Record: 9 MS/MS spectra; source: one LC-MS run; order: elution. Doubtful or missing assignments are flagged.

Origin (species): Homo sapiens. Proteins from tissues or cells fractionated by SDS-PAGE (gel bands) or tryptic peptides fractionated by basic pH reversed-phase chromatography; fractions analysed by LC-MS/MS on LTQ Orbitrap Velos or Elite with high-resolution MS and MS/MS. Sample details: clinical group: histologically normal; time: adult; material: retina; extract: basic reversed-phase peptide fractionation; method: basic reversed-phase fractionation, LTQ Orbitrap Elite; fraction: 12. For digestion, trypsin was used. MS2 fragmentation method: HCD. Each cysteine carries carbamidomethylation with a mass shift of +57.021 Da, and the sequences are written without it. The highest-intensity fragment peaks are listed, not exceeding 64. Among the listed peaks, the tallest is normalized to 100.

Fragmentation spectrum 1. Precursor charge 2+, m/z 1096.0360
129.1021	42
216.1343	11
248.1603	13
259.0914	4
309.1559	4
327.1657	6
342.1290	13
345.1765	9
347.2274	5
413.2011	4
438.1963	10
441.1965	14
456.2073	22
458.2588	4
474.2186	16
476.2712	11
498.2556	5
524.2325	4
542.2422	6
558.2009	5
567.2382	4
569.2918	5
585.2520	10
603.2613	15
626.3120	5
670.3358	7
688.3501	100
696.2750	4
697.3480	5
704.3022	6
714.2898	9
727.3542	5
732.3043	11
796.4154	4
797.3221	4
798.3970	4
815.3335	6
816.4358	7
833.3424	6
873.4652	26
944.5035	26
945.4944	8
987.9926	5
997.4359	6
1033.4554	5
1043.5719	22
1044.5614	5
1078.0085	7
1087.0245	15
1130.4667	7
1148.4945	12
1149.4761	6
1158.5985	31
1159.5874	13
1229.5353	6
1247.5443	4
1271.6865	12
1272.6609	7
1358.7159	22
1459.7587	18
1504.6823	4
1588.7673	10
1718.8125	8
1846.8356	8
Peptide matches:
1) ESKEEETSIDVAGKPN(deam)EVTK (firm)
Mods: deamidation on N16
Calculated monoisotopic mass: 2190.0540 Da
Bonds covered: 15 of 19
Precursor neutral mass: 2190.057 Da
Residues whose order the peaks leave open: E1-S2, G13-K14, P15-N16, T19-K20
Peak assignments: 129.1021 y1-H2O, 216.1343 internal SK, 248.1603 y2, 259.0914 internal EE, 327.1657 b3-H2O, 342.1290 internal PN(deam)E, 345.1765 b3, 347.2274 y3, 441.1965 internal PN(deam)EV, 456.2073 b4-H2O, 458.2588 y4-H2O, 474.2186 b4, 476.2712 y4, 542.2422 internal PN(deam)EVT, 585.2520 b5-H2O, 603.2613 b5, 670.3358 y6-H2O, 688.3501 y6, 714.2898 b6-H2O, 732.3043 b6, 815.3335 b7-H2O, 873.4652 y8, 944.5035 y9, 987.9926 y18 2+, 1043.5719 y10, 1087.0245 prec-H2O 2+, 1148.4945 b10, 1158.5985 y11, 1271.6865 y12, 1358.7159 y13, 1459.7587 y14

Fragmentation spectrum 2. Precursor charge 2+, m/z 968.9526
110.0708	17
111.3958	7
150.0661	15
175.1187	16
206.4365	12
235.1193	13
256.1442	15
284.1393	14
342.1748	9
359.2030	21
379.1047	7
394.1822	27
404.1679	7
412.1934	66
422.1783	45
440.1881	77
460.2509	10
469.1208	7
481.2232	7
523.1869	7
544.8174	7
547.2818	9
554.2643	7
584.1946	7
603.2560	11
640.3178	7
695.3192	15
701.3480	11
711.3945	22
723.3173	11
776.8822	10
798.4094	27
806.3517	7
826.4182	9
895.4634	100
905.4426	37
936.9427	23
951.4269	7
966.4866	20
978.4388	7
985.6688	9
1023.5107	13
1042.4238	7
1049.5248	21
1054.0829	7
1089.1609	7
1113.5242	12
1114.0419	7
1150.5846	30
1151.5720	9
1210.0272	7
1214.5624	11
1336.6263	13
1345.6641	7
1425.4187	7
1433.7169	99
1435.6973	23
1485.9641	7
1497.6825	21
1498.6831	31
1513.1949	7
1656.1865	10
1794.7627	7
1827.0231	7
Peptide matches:
1) GTGSHPWTM(ox)APPPGSTPSR (firm)
Mods: oxidation on M9
Calculated monoisotopic mass: 1935.8897 Da
Bonds covered: 11 of 18
Precursor neutral mass: 1935.891 Da
Residues whose order the peaks leave open: G1-H5, P6-W7, P13-G14, P17-S18
Peak assignments: 110.0708 imm H, 175.1187 y1, 342.1748 y3-NH3, 359.2030 y3, 412.1934 a5, 422.1783 b5-H2O, 440.1881 b5, 460.2509 y4, 547.2818 y5, 603.2560 internal PWTM(ox)A, 695.3192 a7, 701.3480 y7, 723.3173 b7, 798.4094 y8, 806.3517 b8-H2O, 895.4634 y9, 966.4866 y10, 978.4388 b10-CH4SO, 1113.5242 y11, 1150.5846 y12-CH4SO, 1433.7169 y14-CH4SO

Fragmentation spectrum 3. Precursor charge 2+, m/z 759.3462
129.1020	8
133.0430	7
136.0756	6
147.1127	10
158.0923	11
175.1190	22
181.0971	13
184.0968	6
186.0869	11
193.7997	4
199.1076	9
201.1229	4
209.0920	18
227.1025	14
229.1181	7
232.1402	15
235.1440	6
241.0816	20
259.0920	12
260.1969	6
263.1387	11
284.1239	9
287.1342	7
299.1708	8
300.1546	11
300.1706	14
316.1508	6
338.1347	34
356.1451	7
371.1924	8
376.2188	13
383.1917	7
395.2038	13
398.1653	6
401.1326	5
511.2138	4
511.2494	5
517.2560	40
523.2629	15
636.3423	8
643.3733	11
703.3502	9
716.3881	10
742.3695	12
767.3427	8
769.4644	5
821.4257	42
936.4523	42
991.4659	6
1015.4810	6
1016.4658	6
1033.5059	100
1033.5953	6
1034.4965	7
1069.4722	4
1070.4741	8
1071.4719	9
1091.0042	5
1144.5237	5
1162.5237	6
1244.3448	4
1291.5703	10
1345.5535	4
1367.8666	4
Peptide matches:
1) EPEEPN(deam)GQIQGYR (firm)
Mods: deamidation on N6
Calculated monoisotopic mass: 1516.6794 Da
Bonds covered: 9 of 12
Precursor neutral mass: 1516.678 Da
Residues whose order the peaks leave open: E1-P2, G7-Q8, G11-Y12
Peak assignments: 136.0756 imm Y, 158.0923 y1-NH3, 175.1190 y1, 186.0869 internal GQ, 199.1076 a2, 209.0920 b2-H2O, 227.1025 b2, 241.0816 internal EE-H2O, 259.0920 internal EE, 299.1708 internal GQI, 338.1347 b3-H2O, 356.1451 b3, 395.2038 y3, 398.1653 internal PN(deam)GQ, 511.2494 internal PN(deam)GQI, 517.2560 y9 2+, 523.2629 y4, 636.3423 y5, 821.4257 y7, 936.4523 y8, 1033.5059 y9

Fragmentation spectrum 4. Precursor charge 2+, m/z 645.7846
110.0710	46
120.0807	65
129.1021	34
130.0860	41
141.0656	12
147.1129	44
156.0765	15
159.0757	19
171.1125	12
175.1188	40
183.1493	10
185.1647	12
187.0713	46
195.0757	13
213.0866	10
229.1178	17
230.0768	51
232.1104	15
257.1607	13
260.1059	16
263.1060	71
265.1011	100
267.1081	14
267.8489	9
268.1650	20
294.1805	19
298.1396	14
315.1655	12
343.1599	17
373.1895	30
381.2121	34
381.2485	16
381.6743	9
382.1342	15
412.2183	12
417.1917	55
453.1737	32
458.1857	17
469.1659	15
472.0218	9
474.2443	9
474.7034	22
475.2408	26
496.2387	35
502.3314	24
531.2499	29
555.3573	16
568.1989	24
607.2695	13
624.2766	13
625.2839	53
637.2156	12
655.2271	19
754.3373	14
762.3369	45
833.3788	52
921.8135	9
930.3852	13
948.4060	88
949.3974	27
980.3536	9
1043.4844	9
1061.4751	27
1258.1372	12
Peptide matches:
1) (carb)-GEIDAHEDSFK (firm)
Mods: carbamylation on the N-terminus
Calculated monoisotopic mass: 1289.5524 Da
Bonds covered: 9 of 10
Precursor neutral mass: 1289.555 Da
Residues whose order the peaks leave open: G1-E2
Peak assignments: 110.0710 imm H, 120.0807 imm F, 129.1021 y1-H2O, 130.0860 y1-NH3, 147.1129 y1, 159.0757 internal DA-CO, 187.0713 internal DA, 229.1178 internal ID, 230.0768 b2, 267.1081 internal HE, 294.1805 y2, 315.1655 a3, 343.1599 b3, 381.2121 y3, 381.6743 y6 2+, 382.1342 internal HED, 417.1917 y7 2+, 453.1737 internal DAHE, 458.1857 b4, 469.1659 internal HEDS, 474.7034 y8 2+, 496.2387 y4, 531.2499 y9 2+, 607.2695 y5-H2O, 625.2839 y5, 762.3369 y6, 833.3788 y7, 930.3852 y8-H2O, 948.4060 y8, 1043.4844 y9-H2O, 1061.4751 y9

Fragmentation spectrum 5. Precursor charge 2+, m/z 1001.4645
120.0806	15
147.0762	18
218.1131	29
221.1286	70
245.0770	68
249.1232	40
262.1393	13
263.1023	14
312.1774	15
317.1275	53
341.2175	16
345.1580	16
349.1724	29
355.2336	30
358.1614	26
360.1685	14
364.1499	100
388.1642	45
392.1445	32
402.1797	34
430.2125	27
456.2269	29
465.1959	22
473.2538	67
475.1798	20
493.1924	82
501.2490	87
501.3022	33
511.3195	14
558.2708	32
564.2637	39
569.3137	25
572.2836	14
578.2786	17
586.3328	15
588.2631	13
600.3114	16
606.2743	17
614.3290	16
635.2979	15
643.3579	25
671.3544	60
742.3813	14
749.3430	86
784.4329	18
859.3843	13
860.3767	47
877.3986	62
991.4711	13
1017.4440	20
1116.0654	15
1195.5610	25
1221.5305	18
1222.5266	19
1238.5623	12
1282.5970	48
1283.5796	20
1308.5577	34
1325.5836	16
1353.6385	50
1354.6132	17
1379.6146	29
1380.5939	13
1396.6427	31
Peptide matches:
1) TFDEIASGFR(cit)QGGASQSDK (fair)
2) TFDEIASGFRQ(deam)GGASQSDK (speculative)
Precursor neutral mass: 2000.914 Da
Peak assignments, taking the likeliest candidate: 120.0806 imm F, 221.1286 a2, 245.0770 internal DE, 249.1232 b2, 262.1393 y2, 263.1023 internal FD, 349.1724 y3, 358.1614 internal DEI, 364.1499 b3, 392.1445 internal FDE, 465.1959 a4, 475.1798 b4-H2O, 493.1924 b4, 564.2637 y5, 578.2786 a5, 588.2631 b5-H2O, 606.2743 b5, 635.2979 y6, 749.3430 y8, 859.3843 y9-H2O, 860.3767 y9-NH3, 877.3986 y9, 1379.6146 y14-NH3, 1396.6427 y14

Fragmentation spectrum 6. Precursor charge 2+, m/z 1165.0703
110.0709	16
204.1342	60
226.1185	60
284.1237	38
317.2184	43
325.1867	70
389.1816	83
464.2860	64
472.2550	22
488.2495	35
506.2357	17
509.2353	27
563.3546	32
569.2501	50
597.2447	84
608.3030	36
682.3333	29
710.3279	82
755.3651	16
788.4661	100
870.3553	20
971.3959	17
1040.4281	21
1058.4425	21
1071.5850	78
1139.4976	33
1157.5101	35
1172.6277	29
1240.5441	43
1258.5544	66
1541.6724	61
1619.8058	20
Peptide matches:
1) IEGCHICTSVTPGEPQVFLGK (firm)
Mods: only the fixed ones
Calculated monoisotopic mass: 2328.1242 Da
Bonds covered: 11 of 20
Precursor neutral mass: 2328.126 Da
Residues whose order the peaks leave open: I1-H5, T8-S9, P12-E14, P15-Q16, G20-K21
Peak assignments: 110.0709 imm H, 204.1342 y2, 226.1185 internal PQ, 284.1237 internal PGE, 317.2184 y3, 325.1867 internal PQV, 464.2860 y4, 472.2550 internal PQVF, 509.2353 internal PGEPQ, 563.3546 y5, 569.2501 a5, 597.2447 b5, 608.3030 internal PGEPQV, 682.3333 a6, 710.3279 b6, 788.4661 y7, 870.3553 b7, 1040.4281 b9-H2O, 1058.4425 b9, 1071.5850 y10, 1139.4976 b10-H2O, 1157.5101 b10, 1172.6277 y11, 1240.5441 b11-H2O, 1258.5544 b11, 1541.6724 b14, 1619.8058 y15

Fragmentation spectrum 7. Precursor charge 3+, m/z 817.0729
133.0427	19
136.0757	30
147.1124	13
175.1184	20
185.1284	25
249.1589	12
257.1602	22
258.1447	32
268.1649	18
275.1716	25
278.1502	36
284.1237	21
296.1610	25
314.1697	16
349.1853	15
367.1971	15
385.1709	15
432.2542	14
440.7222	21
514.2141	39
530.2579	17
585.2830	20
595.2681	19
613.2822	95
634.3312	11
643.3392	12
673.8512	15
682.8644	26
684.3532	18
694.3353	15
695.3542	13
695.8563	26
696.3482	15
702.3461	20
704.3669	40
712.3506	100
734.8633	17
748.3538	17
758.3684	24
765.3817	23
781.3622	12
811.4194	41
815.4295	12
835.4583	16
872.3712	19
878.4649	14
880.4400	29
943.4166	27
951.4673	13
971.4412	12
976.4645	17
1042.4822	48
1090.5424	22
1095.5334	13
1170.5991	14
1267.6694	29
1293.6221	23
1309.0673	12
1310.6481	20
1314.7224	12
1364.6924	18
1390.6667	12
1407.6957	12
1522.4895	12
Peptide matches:
1) VPADTEVVCAPPTAYIDFAR(cit)QK (firm)
Mods: citrullination on R20
Calculated monoisotopic mass: 2448.1995 Da
Bonds covered: 12 of 21
Precursor neutral mass: 2448.197 Da
Residues whose order the peaks leave open: V1-A3, D4-E6, P12-Y15, D17-A19
Peak assignments: 133.0427 imm C(cam), 136.0757 imm Y, 147.1124 y1, 257.1602 y2-H2O, 258.1447 y2-NH3, 268.1649 b3, 275.1716 y2, 278.1502 internal PPT-H2O, 284.1237 internal PAD, 296.1610 internal PPT, 367.1971 internal APPT, 385.1709 internal PADT, 432.2542 y3, 514.2141 internal PADTE, 530.2579 internal PPTAY, 585.2830 a6, 595.2681 b6-H2O, 613.2822 b6, 643.3392 internal PPTAYI, 684.3532 a7, 694.3353 b7-H2O, 695.3542 y12-H2O 2+, 695.8563 y12-NH3 2+, 704.3669 y12 2+, 712.3506 b7, 748.3538 y6-NH3, 765.3817 y6, 811.4194 b8, 878.4649 y7, 971.4412 b9, 1042.4822 b10, 1095.5334 y9-NH3, 1293.6221 y11-NH3, 1310.6481 y11, 1390.6667 b14-H2O

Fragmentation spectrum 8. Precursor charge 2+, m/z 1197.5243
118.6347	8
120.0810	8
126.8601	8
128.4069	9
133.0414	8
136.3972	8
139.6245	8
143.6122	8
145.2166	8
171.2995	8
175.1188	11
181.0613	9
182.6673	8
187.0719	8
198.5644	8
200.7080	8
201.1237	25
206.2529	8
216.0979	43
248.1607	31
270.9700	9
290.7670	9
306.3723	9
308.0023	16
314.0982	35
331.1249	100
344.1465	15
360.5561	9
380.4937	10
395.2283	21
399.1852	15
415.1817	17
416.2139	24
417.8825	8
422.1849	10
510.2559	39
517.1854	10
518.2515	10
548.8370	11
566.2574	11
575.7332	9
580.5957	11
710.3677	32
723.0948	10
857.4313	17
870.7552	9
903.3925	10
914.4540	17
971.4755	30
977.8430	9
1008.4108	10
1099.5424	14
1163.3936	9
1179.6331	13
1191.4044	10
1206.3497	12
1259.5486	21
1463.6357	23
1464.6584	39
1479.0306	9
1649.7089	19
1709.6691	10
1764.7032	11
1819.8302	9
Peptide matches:
1) SQDIDADGQGFCQGGFSIDFTK at M+1 (good)
Mods: only the fixed ones
Calculated monoisotopic mass: 2392.0278 Da
Bonds covered: 12 of 21
Precursor neutral mass: 2393.034 Da (M+1 peak)
Residues whose order the peaks leave open: S1-Q2, I4-Q9, G10-F11, S17-I18, T21-K22
Peak assignments: 120.0810 imm F, 133.0414 imm C(cam), 187.0719 internal DA, 201.1237 internal SI, 216.0979 b2, 248.1607 y2, 314.0982 b3-NH3, 331.1249 b3, 344.1465 internal DID, 395.2283 y3, 415.1817 internal DIDA, 510.2559 y4, 710.3677 y6, 857.4313 y7, 914.4540 y8, 971.4755 y9, 1099.5424 y10, 1259.5486 y11, 1463.6357 y13

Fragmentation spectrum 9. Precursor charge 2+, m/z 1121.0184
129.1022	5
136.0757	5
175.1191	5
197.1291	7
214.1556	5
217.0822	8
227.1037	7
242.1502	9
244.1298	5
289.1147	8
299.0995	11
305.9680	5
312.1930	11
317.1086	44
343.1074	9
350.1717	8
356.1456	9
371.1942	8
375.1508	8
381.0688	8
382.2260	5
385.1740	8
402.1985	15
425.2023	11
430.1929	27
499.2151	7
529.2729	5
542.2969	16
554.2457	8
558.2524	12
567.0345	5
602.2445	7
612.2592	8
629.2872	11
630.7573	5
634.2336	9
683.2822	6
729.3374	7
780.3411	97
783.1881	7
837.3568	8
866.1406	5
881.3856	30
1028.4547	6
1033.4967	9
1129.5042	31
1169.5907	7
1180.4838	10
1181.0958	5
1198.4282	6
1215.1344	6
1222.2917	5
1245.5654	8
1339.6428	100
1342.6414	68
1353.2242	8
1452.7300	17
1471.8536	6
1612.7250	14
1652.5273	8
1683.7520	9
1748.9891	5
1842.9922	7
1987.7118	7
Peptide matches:
1) DSNIQACLPLTFTPEEYDK (firm)
Mods: only the fixed ones
Calculated monoisotopic mass: 2240.0307 Da
Bonds covered: 13 of 18
Precursor neutral mass: 2240.022 Da
Residues whose order the peaks leave open: D1-N3, P9-L10, Y17-K19
Peak assignments: 129.1022 y1-H2O, 136.0757 imm Y, 214.1556 internal IQ-CO, 227.1037 internal PE, 242.1502 internal IQ, 244.1298 y2-H2O, 289.1147 a3, 299.0995 b3-H2O, 312.1930 internal PLT, 317.1086 b3, 350.1717 internal TFT, 356.1456 internal PEE, 402.1985 a4, 425.2023 y3, 430.1929 b4, 554.2457 y4, 558.2524 b5, 612.2592 b6-NH3, 629.2872 b6, 634.2336 internal PEEYD, 683.2822 y5, 780.3411 y6, 881.3856 y7, 1028.4547 y8, 1129.5042 y9, 1339.6428 y11, 1342.6414 b12-H2O, 1452.7300 y12